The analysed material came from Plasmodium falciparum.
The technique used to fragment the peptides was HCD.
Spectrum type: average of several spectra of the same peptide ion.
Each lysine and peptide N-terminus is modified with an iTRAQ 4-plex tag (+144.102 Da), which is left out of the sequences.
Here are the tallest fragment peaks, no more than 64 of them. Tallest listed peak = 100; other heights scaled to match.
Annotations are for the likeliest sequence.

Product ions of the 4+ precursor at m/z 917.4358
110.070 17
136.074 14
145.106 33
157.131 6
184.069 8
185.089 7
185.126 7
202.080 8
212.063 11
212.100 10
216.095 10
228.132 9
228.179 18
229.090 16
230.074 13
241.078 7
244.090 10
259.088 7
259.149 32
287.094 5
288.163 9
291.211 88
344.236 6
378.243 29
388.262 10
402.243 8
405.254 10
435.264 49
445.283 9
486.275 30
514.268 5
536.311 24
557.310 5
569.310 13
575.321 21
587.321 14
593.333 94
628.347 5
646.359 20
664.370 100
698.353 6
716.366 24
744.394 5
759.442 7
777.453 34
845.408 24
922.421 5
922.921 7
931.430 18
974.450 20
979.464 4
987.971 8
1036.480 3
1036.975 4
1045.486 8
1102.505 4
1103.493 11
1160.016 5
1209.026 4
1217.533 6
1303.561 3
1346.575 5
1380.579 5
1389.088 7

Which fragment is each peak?
664.370 → y6+
593.333 → y5+
291.211 → y1+
435.264 → y3+
777.453 → y7+
145.106 → intact tag
259.149 → b1+
486.275 → b3+
378.243 → y2+
845.408 → b6+
536.311 → y4+
716.366 → b5+
575.321 → y5-H2O+
646.359 → y6-H2O+
974.450 → b7+
931.430 → b13++
587.321 → b4+
569.310 → b4-H2O+
230.074 → internal DN
1103.493 → b8+
216.095 → internal NT
244.090 → internal QD
228.132 → internal IN
288.163 → y5-H2O++
987.971 → b14++
1045.486 → b15++
202.080 → internal DN-CO
402.243 → internal EK
241.078 → internal EE-H2O
922.921 → b13-NH3++
185.126 → internal IA
259.088 → internal EE
1389.088 → b23++
759.442 → y7-H2O+
344.236 → a2+
157.131 → internal IA-CO
698.353 → b5-H2O+
1217.533 → b18++
1346.575 → b10+
1160.016 → b17++
287.094 → internal GDGG
1380.579 → b23-NH3++
922.421 → b13-H2O++
979.464 → b14-NH3++
1036.975 → b15-NH3++
1102.505 → b16++
1209.026 → b18-NH3++
1303.561 → b20++
1036.480 → b15-H2O++

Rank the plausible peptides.
NINTEEEEQDNEKIDNDDGDGGGLIAGTGSK - high, 99%

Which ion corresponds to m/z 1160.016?
Peak m/z 1160.016 -> b17++: the first 17 residues (NINTEEEEQDNEKIDND), charge 2+.